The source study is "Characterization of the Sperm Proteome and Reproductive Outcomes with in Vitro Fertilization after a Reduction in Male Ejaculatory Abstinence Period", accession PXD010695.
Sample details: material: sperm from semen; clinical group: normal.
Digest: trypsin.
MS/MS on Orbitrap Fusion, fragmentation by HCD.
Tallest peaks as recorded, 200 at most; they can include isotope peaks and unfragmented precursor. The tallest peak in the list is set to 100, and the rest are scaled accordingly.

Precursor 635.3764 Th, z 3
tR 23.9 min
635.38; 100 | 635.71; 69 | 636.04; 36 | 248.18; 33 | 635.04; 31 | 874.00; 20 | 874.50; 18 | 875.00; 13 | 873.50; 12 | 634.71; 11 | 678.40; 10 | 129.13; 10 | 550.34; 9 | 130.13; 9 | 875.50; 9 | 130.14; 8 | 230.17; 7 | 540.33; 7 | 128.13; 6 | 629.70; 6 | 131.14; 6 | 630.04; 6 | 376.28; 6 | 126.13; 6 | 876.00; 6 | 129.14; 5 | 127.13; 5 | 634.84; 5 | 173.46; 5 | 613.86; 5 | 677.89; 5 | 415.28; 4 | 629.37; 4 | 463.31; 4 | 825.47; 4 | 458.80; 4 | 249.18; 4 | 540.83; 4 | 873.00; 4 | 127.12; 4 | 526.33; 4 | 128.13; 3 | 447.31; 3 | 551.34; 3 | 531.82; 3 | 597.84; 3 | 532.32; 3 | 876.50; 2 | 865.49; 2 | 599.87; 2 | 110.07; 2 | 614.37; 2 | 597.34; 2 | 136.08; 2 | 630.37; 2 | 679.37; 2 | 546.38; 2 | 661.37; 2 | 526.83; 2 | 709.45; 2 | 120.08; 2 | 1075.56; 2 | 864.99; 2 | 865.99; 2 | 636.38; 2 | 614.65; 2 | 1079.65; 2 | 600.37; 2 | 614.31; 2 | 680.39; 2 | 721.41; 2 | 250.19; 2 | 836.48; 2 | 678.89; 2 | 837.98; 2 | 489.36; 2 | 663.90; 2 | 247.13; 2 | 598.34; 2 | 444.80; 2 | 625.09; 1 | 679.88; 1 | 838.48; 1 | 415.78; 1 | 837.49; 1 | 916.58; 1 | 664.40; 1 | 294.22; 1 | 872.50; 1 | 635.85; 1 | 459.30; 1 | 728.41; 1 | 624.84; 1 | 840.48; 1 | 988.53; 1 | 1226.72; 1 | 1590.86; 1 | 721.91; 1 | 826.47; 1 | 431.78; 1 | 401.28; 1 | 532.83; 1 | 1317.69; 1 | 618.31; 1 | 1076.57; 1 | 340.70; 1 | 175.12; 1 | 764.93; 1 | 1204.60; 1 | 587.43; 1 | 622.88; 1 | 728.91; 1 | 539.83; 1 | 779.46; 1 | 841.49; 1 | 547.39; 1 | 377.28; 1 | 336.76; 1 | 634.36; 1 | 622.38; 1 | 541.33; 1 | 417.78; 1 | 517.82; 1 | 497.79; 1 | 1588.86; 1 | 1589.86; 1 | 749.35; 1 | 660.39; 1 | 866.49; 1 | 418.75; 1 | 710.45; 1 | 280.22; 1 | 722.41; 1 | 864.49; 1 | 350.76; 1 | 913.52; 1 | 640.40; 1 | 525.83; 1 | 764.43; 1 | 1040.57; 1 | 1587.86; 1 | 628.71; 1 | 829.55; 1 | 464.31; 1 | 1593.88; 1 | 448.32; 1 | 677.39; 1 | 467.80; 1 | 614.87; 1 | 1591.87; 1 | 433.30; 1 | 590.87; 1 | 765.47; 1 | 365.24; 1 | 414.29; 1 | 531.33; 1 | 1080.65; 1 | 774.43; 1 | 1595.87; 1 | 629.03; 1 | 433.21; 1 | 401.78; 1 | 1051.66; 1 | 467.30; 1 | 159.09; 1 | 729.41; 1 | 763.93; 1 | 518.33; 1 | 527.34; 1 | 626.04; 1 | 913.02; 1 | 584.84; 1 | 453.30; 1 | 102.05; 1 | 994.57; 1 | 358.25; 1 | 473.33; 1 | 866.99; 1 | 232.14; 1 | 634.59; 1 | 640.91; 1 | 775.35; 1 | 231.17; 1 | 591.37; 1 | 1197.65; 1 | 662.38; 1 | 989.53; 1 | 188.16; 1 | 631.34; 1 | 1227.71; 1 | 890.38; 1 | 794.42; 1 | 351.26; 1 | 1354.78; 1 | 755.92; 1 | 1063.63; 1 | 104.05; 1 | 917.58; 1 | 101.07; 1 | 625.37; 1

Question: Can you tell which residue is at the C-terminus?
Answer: Lysine, written K.

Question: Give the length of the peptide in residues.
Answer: Length: 10 residues.

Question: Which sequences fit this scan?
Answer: [+229.1629]-K[+229.1629]LESYFQSSK[+229.1629], secure

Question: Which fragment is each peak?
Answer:
y1+ 376.28
y2+ 463.31
y3+ 550.34
y4+ 678.40
y5+ 825.47
y6+ 988.53
y7+ 1075.56
y8+ 1204.60
y9+ 1317.69
b1+ 587.43
b1++ 294.22
b2++ 350.76
b3+ 829.55
b3++ 415.28
b4+ 916.58
b4++ 458.80
b5+ 1079.65
b5++ 540.33
b6+ 1226.72
b6++ 613.86
b7+ 1354.78
b7++ 677.89
b8++ 721.41
b9++ 764.93
y4-H2O+ 660.39
y4-NH3+ 661.37
b5-H2O++ 531.33
b9-H2O++ 755.92
a5+ 1051.66
prec-H2O+++ 629.37
prec-NH3+++ 629.70
prec+++ 635.38
imm Q 101.07
imm E 102.05
imm F 120.08
imm Y 136.08
intact tag 230.17
tag reporter 126.13
tag reporter 127.12
tag reporter 127.13
tag reporter 128.13
tag reporter 128.13
tag reporter 129.13
tag reporter 129.14
tag reporter 130.13
tag reporter 130.14
tag reporter 131.14
intact tag isotope 231.17
b2++ isotope 351.26
y1+ isotope 377.28
b3++ isotope 415.78
b4++ isotope 459.30
y2+ isotope 464.31
b5++ isotope 540.83
b5++ 2nd isotope 541.33
y3+ isotope 551.34
b6++ isotope 614.37
prec-NH3+++ isotope 630.04
prec-NH3+++ 2nd isotope 630.37
prec+++ isotope 635.71
prec+++ 2nd isotope 636.04
prec+++ 3rd isotope 636.38
y4-NH3+ isotope 662.38
b8++ isotope 721.91
b8++ 2nd isotope 722.41
y5+ isotope 826.47
b4+ isotope 917.58
y6+ isotope 989.53
y7+ isotope 1076.57
b5+ isotope 1080.65
b6+ isotope 1227.71